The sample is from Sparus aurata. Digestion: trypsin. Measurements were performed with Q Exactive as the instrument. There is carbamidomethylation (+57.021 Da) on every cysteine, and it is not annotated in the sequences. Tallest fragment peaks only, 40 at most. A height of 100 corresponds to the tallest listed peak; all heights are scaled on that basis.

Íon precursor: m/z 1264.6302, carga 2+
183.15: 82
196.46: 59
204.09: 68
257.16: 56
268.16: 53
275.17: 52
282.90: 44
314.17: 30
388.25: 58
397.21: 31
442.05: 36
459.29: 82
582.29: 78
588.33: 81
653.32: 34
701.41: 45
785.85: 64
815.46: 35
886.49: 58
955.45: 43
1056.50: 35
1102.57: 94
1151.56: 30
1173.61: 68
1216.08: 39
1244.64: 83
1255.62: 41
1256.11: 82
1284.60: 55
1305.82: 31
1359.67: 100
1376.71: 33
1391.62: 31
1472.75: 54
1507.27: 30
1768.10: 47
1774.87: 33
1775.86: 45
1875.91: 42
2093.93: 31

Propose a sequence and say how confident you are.
PIGEGQATSNTIDAASEANLEALQK 99%

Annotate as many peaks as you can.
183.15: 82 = a2
196.46: 59 = unknown
204.09: 68 = unknown
257.16: 56 = y2-H2O
268.16: 53 = b3
275.17: 52 = y2
282.90: 44 = unknown
314.17: 30 = internal-LEA
388.25: 58 = y3
397.21: 31 = b4
442.05: 36 = unknown
459.29: 82 = y4
582.29: 78 = b6
588.33: 81 = y5
653.32: 34 = b7
701.41: 45 = y6
785.85: 64 = unknown
815.46: 35 = y7
886.49: 58 = y8
955.45: 43 = b10
1056.50: 35 = b11
1102.57: 94 = y10
1151.56: 30 = b12-H2O
1173.61: 68 = y11
1216.08: 39 = y24++
1244.64: 83 = y12
1255.62: 41 = p-H2O++
1256.11: 82 = p-NH3++
1284.60: 55 = b13
1305.82: 31 = unknown
1359.67: 100 = y13
1376.71: 33 = unknown
1391.62: 31 = unknown
1472.75: 54 = y14
1507.27: 30 = unknown
1768.10: 47 = unknown
1774.87: 33 = y17
1775.86: 45 = y17 isotope
1875.91: 42 = y18
2093.93: 31 = unknown

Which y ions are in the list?
y2, y3, y4, y5, y6, y7, y8, y10, y11, y12, y13, y14, y17, y18 and y24.